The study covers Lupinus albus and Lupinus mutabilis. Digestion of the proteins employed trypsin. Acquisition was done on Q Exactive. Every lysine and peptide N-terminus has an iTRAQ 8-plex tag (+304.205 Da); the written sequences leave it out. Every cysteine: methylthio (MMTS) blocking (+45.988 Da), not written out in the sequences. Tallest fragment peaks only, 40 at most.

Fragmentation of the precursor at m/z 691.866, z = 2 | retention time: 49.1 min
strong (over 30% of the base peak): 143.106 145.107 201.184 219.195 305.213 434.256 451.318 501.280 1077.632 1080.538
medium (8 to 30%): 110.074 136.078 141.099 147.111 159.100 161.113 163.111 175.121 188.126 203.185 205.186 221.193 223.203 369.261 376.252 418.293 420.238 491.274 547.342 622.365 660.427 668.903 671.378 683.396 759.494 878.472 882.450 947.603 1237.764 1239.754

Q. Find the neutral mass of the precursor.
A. 1381.717 Da, the result of (m/z minus 1.00728) times 2.

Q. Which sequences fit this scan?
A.
  ADLYN[+0.9840]PTAGR (confidence 98%)

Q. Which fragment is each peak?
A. y1 +R = 175.121, y5 = 501.280, b1 +A = 376.252, b2 +D = 491.274, b5 +LYN[+0.9840] = 882.450, b7 +PT = 1080.538, Imm-Y = 136.078, intact tag = 305.213

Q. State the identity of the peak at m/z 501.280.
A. The signal at m/z 501.280 corresponds to y5, namely the last 5 residues (PTAGR), charge 1+.